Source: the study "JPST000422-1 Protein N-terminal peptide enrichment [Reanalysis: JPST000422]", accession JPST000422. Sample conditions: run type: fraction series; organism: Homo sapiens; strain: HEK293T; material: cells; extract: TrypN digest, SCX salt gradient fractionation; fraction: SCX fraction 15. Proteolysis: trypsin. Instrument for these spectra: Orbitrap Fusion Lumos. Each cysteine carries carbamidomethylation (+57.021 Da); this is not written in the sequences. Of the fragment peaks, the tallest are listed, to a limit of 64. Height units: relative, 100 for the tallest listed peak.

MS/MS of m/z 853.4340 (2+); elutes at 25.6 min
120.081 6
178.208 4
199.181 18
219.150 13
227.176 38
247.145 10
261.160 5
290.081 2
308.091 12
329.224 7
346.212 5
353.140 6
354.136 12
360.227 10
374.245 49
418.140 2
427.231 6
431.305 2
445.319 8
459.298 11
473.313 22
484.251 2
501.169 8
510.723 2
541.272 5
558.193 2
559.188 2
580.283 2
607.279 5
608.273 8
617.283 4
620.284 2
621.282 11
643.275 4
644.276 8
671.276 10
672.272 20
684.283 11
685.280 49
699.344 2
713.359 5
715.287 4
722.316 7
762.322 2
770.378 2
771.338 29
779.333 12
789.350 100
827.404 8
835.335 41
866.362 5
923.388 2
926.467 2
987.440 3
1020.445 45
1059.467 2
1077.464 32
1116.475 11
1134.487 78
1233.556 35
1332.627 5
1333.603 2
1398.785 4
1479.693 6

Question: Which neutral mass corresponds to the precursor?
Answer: Computed: 1704.853 Da. Method: (m/z − 1.00728) × 2.

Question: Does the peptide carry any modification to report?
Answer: No, none to report.

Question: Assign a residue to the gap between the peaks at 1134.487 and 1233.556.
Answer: The peaks are 99.069 apart, matching valine (V) with residue mass 99.068.

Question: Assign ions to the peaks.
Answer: 120.081 = imm. F, 199.181 = a2, 219.150 = FV-CO internal, 227.176 = b2, 247.145 = FV internal, 261.160 = IF internal, 290.081 = y2-H2O, 308.091 = y2, 346.212 = FVV internal, 360.227 = IFV internal, 374.245 = b3, 418.140 = y3-H2O, 427.231 = PGSGK internal, 445.319 = a4, 459.298 = IFVV internal, 473.313 = b4, 484.251 = PGSGKG internal, 510.723 = y10²⁺, 608.273 = y13-H2O²⁺, 617.283 = y13²⁺, 722.316 = y6, 779.333 = y7, 866.362 = y8, 923.388 = y9, 1020.445 = y10, 1077.464 = y11, 1116.475 = y12-H2O, 1134.487 = y12, 1233.556 = y13, 1332.627 = y14, 1398.785 = b15, 1479.693 = y15

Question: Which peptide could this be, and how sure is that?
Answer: IIFVVGGPGSGKGTQCE (99%)

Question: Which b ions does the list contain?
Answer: b2, b3, b4 and b15.

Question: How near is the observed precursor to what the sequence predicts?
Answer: The error is +1.7 ppm, given a calculated m/z of 853.4325.

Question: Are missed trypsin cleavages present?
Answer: 1 (after K12).

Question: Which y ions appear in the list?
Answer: y2, y6, y7, y8, y9, y10, y11, y12, y13, y14 and y15.